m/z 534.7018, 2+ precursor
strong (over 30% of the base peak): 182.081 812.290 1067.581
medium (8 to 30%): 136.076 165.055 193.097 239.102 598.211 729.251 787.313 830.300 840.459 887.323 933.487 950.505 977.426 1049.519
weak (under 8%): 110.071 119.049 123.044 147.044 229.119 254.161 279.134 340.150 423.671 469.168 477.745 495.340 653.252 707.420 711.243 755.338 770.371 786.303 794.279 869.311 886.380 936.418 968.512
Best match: HTDDEMTGY (confidence 0.90) / HDTDEMTGY (confidence 0.10)
The order of two neighbouring residues is in doubt.
PTMs: none; Formula: C43H61N11O19S; Monoisotopic mass: 1067.3866 Da; Intensity explained: 43%; From protein: Mitogen-activated protein kinase 14 (MAPK14, Q16539); Measured neutral mass: 1067.389 Da; Order taken from the database: H1-D4
Peak identities (first sequence): 110.07 is imm. H; 136.08 is imm. Y; 182.08 is y1; 239.10 is y2; 340.15 is y3; 469.17 is b4; 598.21 is b5; 711.24 is b6-H2O; 729.25 is b6; 812.29 is b7-H2O; 830.30 is b7; 869.31 is b8-H2O; 887.32 is b8

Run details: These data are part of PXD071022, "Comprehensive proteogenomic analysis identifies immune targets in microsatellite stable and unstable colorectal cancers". Sample organism: Homo sapiens. Sample details: material: primary tumor tissue (large intestine); clinical group: mucinous adenocarcinoma; extract: HLA class I peptides (W6/32 immunoprecipitation). Which protease was used? None; the peptides were measured undigested. The instrument was Orbitrap Ascend.